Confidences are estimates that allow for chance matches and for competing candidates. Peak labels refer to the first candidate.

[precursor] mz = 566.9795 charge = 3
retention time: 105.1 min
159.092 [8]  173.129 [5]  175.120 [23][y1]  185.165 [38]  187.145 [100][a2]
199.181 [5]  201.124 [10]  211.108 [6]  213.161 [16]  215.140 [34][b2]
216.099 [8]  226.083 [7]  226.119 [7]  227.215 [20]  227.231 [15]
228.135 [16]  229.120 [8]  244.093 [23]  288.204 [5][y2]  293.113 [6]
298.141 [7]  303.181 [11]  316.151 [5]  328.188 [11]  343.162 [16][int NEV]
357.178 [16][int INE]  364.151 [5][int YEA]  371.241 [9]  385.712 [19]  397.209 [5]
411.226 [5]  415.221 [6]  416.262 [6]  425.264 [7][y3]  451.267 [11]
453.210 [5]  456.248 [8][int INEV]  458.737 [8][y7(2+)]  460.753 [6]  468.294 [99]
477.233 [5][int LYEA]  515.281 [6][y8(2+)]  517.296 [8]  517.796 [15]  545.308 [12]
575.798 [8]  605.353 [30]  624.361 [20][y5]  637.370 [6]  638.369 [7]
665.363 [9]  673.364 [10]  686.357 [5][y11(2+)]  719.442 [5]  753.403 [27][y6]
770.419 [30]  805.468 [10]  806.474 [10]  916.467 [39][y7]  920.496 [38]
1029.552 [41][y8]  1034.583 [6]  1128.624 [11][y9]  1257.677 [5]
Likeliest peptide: TLINEVLYEAQHLR (0.99)
Chemical formula: C76H123N21O23 | Calculated mass: 1697.9101 Da | Cleavages seen: 10 of 13 | Source protein: Small RNA 2'-O-methyltransferase (henmt1, Q568P9) | Residues: 252-265

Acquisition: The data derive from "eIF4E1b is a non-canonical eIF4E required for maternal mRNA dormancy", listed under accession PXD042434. Species: Danio rerio. The study asks how the germline-specific cap-binding protein eIF4E1b stores and represses maternal mRNAs in zebrafish. Interaction partners were identified by anti-GFP immunoprecipitation with mass spectrometry from oocytes and embryos expressing GFP-tagged eIF4E1b or eIF4E1c, with wild-type lysates as bead controls. TMT proteomics of embryo stages and proteomics of mutant gonads were also performed. The digest was prepared with trypsin. These are HCD spectra.